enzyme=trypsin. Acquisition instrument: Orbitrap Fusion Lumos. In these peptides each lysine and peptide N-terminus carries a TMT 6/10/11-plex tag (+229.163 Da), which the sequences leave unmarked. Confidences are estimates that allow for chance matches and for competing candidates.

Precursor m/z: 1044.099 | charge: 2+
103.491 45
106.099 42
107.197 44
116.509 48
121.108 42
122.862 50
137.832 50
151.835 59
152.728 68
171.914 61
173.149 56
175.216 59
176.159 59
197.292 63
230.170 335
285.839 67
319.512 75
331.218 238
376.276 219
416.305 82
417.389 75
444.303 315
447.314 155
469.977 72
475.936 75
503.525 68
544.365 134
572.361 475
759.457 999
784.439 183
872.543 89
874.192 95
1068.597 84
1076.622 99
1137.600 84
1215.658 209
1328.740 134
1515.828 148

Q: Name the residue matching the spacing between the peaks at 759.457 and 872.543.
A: The gap amounts to 113.086; the matching residue is leucine or isoleucine (L/I) at residue mass 113.084.

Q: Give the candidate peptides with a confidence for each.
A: TIQPDLNGFIPGSAAK - 99%

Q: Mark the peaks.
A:
230.170,tag ion
331.218,b1
376.276,y1
416.305,a2
444.303,b2
447.314,y2
544.365,a3
572.361,b3
759.457,y6
784.439,b5
872.543,y7
1068.597,b8
1076.622,y9
1215.658,b9
1328.740,b10
1515.828,y13